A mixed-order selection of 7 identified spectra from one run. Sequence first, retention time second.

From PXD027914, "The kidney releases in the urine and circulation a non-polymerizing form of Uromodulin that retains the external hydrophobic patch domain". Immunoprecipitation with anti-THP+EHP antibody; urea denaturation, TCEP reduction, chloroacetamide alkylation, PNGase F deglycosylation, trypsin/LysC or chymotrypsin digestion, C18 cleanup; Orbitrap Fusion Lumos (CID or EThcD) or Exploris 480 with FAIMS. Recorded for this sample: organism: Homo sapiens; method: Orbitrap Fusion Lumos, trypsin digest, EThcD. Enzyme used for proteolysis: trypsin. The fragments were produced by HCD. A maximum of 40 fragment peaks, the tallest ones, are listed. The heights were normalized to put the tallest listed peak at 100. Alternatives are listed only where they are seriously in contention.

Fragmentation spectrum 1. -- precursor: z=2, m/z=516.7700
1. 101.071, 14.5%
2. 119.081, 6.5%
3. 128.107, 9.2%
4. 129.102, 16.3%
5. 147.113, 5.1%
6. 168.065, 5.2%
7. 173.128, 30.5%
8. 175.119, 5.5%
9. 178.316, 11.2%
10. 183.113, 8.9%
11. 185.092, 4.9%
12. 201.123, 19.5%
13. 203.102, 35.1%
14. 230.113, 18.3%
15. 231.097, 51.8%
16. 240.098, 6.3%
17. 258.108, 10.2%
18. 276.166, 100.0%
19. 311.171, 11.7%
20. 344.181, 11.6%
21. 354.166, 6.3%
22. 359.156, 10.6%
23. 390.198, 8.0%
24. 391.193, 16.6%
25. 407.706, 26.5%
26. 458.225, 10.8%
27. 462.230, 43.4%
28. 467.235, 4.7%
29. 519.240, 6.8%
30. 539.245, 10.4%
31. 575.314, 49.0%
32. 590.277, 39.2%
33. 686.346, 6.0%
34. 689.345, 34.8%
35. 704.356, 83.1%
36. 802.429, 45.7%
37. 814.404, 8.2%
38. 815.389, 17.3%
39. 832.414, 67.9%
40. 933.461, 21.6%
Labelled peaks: 276.166 is y2; 704.356 is y6; 832.414 is y7; 575.314 is y5; 462.230 is y4; 173.128 is a2; 407.706 is y7-H2O++; 933.461 is y8; 201.123 is b2; 230.113 is internal-TQ; 815.389 is y7-NH3; 391.193 is y3; 101.071 is immonium Q; 311.171 is b3-H2O; 458.225 is b4; 359.156 is internal-TQE; 258.108 is internal-QE; 183.113 is b2-H2O; 814.404 is y7-H2O; 240.098 is internal-QE-H2O; 686.346 is y6-H2O; 175.119 is y1; 467.235 is y8++
Possible peptides:
1) VTQEIADTR: 99%
tR = 14.4 min

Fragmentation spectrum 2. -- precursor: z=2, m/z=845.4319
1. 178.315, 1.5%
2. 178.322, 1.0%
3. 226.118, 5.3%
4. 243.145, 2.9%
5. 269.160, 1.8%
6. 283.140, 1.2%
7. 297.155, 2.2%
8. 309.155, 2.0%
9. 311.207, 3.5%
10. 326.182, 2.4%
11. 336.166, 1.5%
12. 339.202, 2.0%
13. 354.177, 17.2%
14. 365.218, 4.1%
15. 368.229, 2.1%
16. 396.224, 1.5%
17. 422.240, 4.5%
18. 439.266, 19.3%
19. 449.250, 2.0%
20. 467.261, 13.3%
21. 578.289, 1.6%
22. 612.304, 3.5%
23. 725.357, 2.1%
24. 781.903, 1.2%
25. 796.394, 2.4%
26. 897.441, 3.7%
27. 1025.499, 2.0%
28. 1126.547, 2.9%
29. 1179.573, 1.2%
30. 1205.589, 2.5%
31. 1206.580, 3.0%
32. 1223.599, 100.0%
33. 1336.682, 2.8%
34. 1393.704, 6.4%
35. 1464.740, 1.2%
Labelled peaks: 1223.599 is y11; 439.266 is a6; 354.177 is b5; 467.261 is b6; 1393.704 is y13; 226.118 is b3; 897.441 is y8; 612.304 is y11++; 1206.580 is y11-NH3; 1126.547 is y10; 1336.682 is y12; 1205.589 is y11-H2O; 796.394 is y7; 326.182 is a5; 297.155 is b4; 725.357 is y6; 339.202 is internal-PAGI; 1025.499 is y9; 449.250 is b6-H2O; 269.160 is a4; 578.289 is y5; 336.166 is b5-H2O; 1464.740 is y14; 283.140 is internal-GPAG
Possible peptides:
1) AGPAGIPTQTAFSQSTR: 99%
tR = 62.3 min

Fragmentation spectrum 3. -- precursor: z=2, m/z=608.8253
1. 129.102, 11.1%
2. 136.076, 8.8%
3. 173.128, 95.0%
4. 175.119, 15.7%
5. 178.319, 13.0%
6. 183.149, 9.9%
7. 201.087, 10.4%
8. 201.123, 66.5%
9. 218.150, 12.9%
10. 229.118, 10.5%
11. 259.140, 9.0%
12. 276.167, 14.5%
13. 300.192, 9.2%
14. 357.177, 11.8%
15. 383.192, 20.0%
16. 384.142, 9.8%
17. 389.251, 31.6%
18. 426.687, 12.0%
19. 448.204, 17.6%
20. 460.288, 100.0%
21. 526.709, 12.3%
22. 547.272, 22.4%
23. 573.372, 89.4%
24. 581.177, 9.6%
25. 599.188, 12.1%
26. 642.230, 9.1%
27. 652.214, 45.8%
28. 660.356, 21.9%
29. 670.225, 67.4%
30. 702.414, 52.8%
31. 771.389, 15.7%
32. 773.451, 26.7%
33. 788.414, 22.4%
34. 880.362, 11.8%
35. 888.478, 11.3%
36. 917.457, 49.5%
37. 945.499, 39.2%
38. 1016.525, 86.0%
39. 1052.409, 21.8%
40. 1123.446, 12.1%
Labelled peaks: 173.128 is a2; 1016.525 is y9; 201.123 is b2; 917.457 is y8; 547.272 is y5; 788.414 is y7; 660.356 is y6; 448.204 is y4; 771.389 is y7-NH3; 218.150 is y2; 357.177 is internal-VEQ; 129.102 is y1-H2O; 300.192 is b3
Possible peptides:
1) TVVEQLVDDAK: 99%
tR = 72.2 min

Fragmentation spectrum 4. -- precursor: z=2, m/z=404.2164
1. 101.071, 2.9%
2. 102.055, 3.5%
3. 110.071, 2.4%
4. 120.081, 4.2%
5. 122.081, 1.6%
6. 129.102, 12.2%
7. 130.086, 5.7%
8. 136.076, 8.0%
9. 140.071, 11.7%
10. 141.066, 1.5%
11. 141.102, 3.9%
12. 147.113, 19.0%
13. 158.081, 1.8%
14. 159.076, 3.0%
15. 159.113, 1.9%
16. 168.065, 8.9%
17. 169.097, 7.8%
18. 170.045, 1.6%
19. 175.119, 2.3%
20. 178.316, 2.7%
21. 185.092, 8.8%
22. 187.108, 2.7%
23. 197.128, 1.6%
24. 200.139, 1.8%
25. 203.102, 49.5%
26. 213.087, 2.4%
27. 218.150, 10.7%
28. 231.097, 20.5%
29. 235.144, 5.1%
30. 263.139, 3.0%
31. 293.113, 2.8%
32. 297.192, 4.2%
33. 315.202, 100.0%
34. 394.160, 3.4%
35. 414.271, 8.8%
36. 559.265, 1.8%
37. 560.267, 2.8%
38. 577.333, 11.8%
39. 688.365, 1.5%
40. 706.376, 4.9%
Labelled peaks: 315.202 is y3; 203.102 is a2; 231.097 is b2; 147.113 is y1; 129.102 is y1-H2O; 577.333 is y5; 218.150 is y2; 414.271 is y4; 136.076 is immonium Y; 169.097 is internal-PA; 130.086 is y1-NH3; 235.144 is internal-YV-CO; 706.376 is y6; 297.192 is y3-H2O; 141.102 is internal-PA-CO; 102.055 is immonium E; 394.160 is b3; 263.139 is internal-YV; 293.113 is internal-EY; 213.087 is b2-H2O; 200.139 is y2-H2O; 197.128 is internal-VP; 688.365 is y6-H2O
Possible peptides:
1) TEYVPAK: 99%
tR = 13.4 min

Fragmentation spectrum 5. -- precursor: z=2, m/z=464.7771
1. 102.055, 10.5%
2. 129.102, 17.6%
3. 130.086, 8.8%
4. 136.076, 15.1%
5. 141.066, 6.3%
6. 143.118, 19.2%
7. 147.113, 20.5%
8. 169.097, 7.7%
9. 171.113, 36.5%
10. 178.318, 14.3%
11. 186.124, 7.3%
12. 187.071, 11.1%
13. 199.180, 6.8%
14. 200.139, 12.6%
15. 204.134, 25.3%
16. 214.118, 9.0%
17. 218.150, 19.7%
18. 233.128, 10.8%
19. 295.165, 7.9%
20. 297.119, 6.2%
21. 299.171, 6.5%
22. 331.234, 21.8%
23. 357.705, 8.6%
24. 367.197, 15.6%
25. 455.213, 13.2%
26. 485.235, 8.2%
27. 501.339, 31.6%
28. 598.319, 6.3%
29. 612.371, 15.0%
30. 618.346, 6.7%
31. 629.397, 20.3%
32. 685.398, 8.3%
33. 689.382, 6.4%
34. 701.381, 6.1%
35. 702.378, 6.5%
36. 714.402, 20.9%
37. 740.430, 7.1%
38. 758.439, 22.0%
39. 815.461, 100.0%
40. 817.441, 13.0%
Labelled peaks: 815.461 is y8; 171.113 is b2; 501.339 is y5; 758.439 is y7; 331.234 is y3; 147.113 is y1; 629.397 is y6; 218.150 is y2; 143.118 is a2; 129.102 is y1-H2O; 612.371 is y6-NH3; 200.139 is y2-H2O; 187.071 is internal-GE; 102.055 is immonium E; 130.086 is y1-NH3; 485.235 is b5; 740.430 is y7-H2O; 299.171 is internal-QGL; 598.319 is b6
Possible peptides:
1) LGEQGLLAK: 99%
tR = 39.0 min

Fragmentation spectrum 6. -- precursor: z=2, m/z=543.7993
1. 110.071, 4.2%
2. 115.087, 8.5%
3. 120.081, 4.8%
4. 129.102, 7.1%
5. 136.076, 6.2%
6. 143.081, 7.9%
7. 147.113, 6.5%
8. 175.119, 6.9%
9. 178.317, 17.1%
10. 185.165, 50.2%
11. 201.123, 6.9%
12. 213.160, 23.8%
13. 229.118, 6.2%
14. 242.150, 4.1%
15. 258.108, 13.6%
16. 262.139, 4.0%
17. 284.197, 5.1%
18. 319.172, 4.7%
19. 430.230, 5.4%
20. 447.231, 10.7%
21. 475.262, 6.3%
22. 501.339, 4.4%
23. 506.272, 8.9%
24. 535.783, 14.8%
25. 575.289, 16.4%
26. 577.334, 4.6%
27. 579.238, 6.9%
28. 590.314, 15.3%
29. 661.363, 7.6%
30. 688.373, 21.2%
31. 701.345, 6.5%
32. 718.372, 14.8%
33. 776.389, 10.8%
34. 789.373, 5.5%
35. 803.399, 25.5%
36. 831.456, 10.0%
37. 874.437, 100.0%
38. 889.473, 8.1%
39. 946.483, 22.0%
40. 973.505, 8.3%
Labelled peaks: 874.437 is y8; 185.165 is a2; 803.399 is y7; 213.160 is b2; 688.373 is y6; 575.289 is y5; 447.231 is y4; 973.505 is y9; 175.119 is y1; 201.123 is internal-DL-CO; 229.118 is internal-DL; 284.197 is b3; 319.172 is y3; 242.150 is internal-LQ
Possible peptides:
1) LVADLQQSGR: 99%
tR = 29.6 min

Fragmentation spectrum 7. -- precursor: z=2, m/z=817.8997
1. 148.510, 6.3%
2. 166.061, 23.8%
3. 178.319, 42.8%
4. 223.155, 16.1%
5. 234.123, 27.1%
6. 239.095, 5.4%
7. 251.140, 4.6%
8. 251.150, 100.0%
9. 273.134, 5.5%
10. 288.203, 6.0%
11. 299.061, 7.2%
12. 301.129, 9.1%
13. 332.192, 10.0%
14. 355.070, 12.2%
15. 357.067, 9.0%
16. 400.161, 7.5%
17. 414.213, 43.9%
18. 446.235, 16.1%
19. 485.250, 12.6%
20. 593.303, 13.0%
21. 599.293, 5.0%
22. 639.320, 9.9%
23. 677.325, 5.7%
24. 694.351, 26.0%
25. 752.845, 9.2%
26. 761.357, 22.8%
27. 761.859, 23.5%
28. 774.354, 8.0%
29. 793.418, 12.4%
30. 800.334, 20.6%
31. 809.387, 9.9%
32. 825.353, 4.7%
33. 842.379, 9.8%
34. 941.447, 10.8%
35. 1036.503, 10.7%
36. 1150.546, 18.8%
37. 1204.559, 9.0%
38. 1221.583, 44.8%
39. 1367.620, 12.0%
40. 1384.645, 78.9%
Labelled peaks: 251.150 is b2; 1384.645 is y12; 1221.583 is y11; 414.213 is b3; 694.351 is y6; 761.859 is y13++ 13C; 761.357 is y13++; 1150.546 is y10; 223.155 is a2; 446.235 is y4; 593.303 is y5; 485.250 is b4; 793.418 is y7; 1367.620 is y12-NH3; 941.447 is b8; 1036.503 is y9; 332.192 is y3; 809.387 is precursor-NH3++; 842.379 is b7; 752.845 is y13-NH3++; 301.129 is internal-HY; 1204.559 is y11-NH3; 677.325 is y6-NH3; 273.134 is internal-HY-CO; 599.293 is b5; 825.353 is b7-NH3
Possible peptides:
1) LHYANNEVTFNGQK: 99%
tR = 36.1 min